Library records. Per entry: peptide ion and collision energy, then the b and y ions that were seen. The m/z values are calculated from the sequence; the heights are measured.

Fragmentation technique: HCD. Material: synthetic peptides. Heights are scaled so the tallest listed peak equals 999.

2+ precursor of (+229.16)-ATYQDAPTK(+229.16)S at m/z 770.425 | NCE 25
1) {301.21, 160} "b1"
2) {402.26, 120} "b2"
3) {463.31, 50} "y2"
4) {565.32, 100} "b3"
5) {661.41, 290} "y4"
6) {693.38, 130} "b4"
7) {717.90, 529} "b9²⁺"
8) {732.45, 999} "y5"
9) {808.40, 999} "b5"
10) {847.47, 120} "y6"
11) {879.44, 220} "b6"
12) {975.53, 60} "y7"
13) {1138.59, 50} "y8"
14) {1239.64, 90} "y9"

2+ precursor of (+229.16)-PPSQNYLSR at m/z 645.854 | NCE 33
1) {175.12, 909} "y1"
2) {262.15, 140} "y2"
3) {327.22, 120} "b1"
4) {375.24, 100} "y3"
5) {511.31, 130} "b3"
6) {538.30, 80} "y4"
7) {639.37, 310} "b4"
8) {652.34, 100} "y5"
9) {753.41, 659} "b5"
10) {780.40, 40} "y6"
11) {867.43, 80} "y7"
12) {916.47, 509} "b6"
13) {964.48, 999} "y8"
14) {1029.56, 280} "b7"
15) {1116.59, 350} "b8"

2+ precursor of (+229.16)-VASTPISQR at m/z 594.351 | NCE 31
1) {175.12, 380} "y1"
2) {303.18, 40} "y2"
3) {329.24, 470} "b1"
4) {390.21, 50} "y3"
5) {400.28, 220} "b2"
6) {487.31, 170} "b3"
7) {503.29, 20} "y4"
8) {588.36, 839} "b4"
9) {600.35, 310} "y5"
10) {685.41, 20} "b5"
11) {701.39, 100} "y6"
12) {788.43, 310} "y7"
13) {798.49, 509} "b6"
14) {859.46, 999} "y8"
15) {885.52, 220} "b7"
16) {1013.58, 170} "b8"

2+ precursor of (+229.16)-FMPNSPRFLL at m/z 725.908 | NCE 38
1) {132.10, 30} "y1"
2) {245.19, 100} "y2"
3) {377.24, 999} "b1"
4) {508.28, 869} "b2"
5) {530.28, 500} "b7²⁺"
6) {603.82, 100} "b8²⁺"
7) {645.41, 250} "y5"
8) {660.36, 130} "b9²⁺"
9) {719.37, 260} "b4"
10) {732.44, 120} "y6"
11) {806.41, 470} "b5"
12) {846.48, 50} "y7"
13) {943.54, 899} "y8"
14) {1074.58, 420} "y9"

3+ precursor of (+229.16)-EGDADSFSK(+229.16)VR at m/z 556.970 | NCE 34
1) {175.12, 120} "y1"
2) {274.19, 20} "y2"
3) {359.21, 40} "b1"
4) {359.74, 20} "y4²⁺"
5) {433.28, 20} "y5²⁺"
6) {476.79, 999} "y6²⁺"
7) {531.26, 210} "b3"
8) {534.31, 20} "y7²⁺"
9) {569.82, 330} "y8²⁺"
10) {602.30, 30} "b4"
11) {655.85, 70} "y10²⁺"
12) {698.36, 100} "b9²⁺"
13) {717.33, 380} "b5"
14) {747.90, 100} "b10²⁺"
15) {804.36, 50} "b6"

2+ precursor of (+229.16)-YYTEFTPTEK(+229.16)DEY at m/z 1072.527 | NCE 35
1) {393.23, 999} "b1"
2) {556.30, 519} "b2"
3) {657.34, 290} "b3"
4) {783.41, 290} "y4"
5) {786.39, 649} "b4"
6) {859.96, 50} "b10²⁺"
7) {912.45, 110} "y5"
8) {917.47, 190} "b11²⁺"
9) {933.46, 340} "b5"
10) {981.99, 80} "b12²⁺"
11) {1013.50, 50} "y6"
12) {1034.50, 270} "b6"
13) {1110.55, 470} "y7"
14) {1211.60, 100} "y8"
15) {1358.67, 50} "y9"
16) {1361.65, 10} "b9"
17) {1487.71, 20} "y10"
18) {1751.82, 10} "y12"

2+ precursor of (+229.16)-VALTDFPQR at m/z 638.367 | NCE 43
1) {175.12, 509} "y1"
2) {303.18, 30} "y2"
3) {329.24, 350} "b1"
4) {400.23, 170} "y3"
5) {400.28, 300} "b2"
6) {513.36, 190} "b3"
7) {547.30, 999} "y4"
8) {614.41, 90} "b4"
9) {662.33, 30} "y5"
10) {729.43, 639} "b5"
11) {763.37, 20} "y6"
12) {876.50, 90} "b6"
13) {947.49, 100} "y8"

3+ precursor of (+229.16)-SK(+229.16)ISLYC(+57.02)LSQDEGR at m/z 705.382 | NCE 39
1) {175.12, 310} "y1"
2) {181.10, 40} "y3²⁺"
3) {232.14, 569} "y2"
4) {317.20, 100} "b1"
5) {337.73, 200} "b2²⁺"
6) {361.18, 999} "y3"
7) {394.28, 240} "b3²⁺"
8) {437.79, 769} "b4²⁺"
9) {476.21, 100} "y4"
10) {494.33, 569} "b5²⁺"
11) {575.87, 460} "b6²⁺"
12) {604.27, 90} "y5"
13) {655.88, 539} "b7²⁺"
14) {691.30, 330} "y6"
15) {712.42, 160} "b8²⁺"
16) {755.94, 100} "b9²⁺"
17) {787.54, 50} "b3"
18) {804.38, 170} "y7"
19) {819.97, 20} "b10²⁺"
20) {874.58, 80} "b4"
21) {877.48, 130} "b11²⁺"
22) {899.47, 20} "y13²⁺"
23) {942.00, 20} "b12²⁺"
24) {964.42, 170} "y8"
25) {970.51, 50} "b13²⁺"
26) {987.66, 60} "b5"
27) {1127.48, 120} "y9"
28) {1150.72, 30} "b6"
29) {1240.56, 40} "y10"
30) {1327.59, 70} "y11"

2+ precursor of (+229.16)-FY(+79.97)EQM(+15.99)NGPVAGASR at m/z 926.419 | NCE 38
1) {175.12, 579} "y1"
2) {262.15, 160} "y2"
3) {333.19, 110} "y3"
4) {377.24, 539} "b1"
5) {390.21, 410} "y4"
6) {461.25, 420} "y5"
7) {620.27, 270} "b2"
8) {657.37, 999} "y7"
9) {714.39, 410} "y8"
10) {749.31, 360} "b3"
11) {828.43, 290} "y9"
12) {877.37, 509} "b4"
13) {1138.45, 50} "b6"

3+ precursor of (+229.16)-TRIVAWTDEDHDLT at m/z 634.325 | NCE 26
1) {233.15, 91} "y2"
2) {586.83, 454} "b8²⁺"
3) {651.36, 272} "b9²⁺"
4) {708.87, 999} "b10²⁺"
5) {777.40, 182} "b11²⁺"
6) {834.91, 272} "b12²⁺"

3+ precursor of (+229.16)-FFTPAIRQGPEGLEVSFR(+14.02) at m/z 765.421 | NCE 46
1) {189.13, 999} "y1"
2) {336.20, 110} "y2"
3) {377.24, 719} "b1"
4) {423.24, 120} "y3"
5) {522.30, 280} "y4"
6) {524.31, 539} "b2"
7) {531.82, 40} "b7²⁺"
8) {624.36, 80} "b9²⁺"
9) {625.35, 719} "b3"
10) {651.35, 110} "y5"
11) {694.87, 20} "y12²⁺"
12) {722.41, 30} "b4"
13) {737.41, 70} "b11²⁺"
14) {764.43, 60} "y6"
15) {765.92, 160} "b12²⁺"
16) {793.44, 310} "b5"
17) {821.45, 220} "y7"
18) {822.46, 120} "b13²⁺"
19) {835.45, 30} "y15²⁺"
20) {886.98, 50} "b14²⁺"
21) {950.49, 70} "y8"
22) {1047.55, 80} "y9"
23) {1104.57, 130} "y10"
24) {1232.63, 70} "y11"

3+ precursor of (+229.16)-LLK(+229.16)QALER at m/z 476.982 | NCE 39
1) {175.12, 999} "y1"
2) {304.16, 32} "y2"
3) {343.25, 258} "b1"
4) {407.30, 354} "b3²⁺"
5) {417.25, 32} "y3"
6) {456.34, 97} "b2"
7) {471.33, 580} "b4²⁺"
8) {487.30, 97} "y6²⁺"
9) {488.28, 97} "y4"
10) {506.85, 838} "b5²⁺"
11) {543.85, 258} "y7²⁺"
12) {563.39, 387} "b6²⁺"
13) {616.34, 97} "y5"
14) {627.91, 419} "b7²⁺"

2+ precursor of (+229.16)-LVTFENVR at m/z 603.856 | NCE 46
1) {175.12, 999} "y1"
2) {274.19, 170} "y2"
3) {343.25, 889} "b1"
4) {388.23, 360} "y3"
5) {442.32, 589} "b2"
6) {517.27, 70} "y4"
7) {543.37, 719} "b3"
8) {664.34, 90} "y5"
9) {690.44, 260} "b4"
10) {765.39, 120} "y6"
11) {819.48, 230} "b5"
12) {864.46, 120} "y7"
13) {933.52, 80} "b6"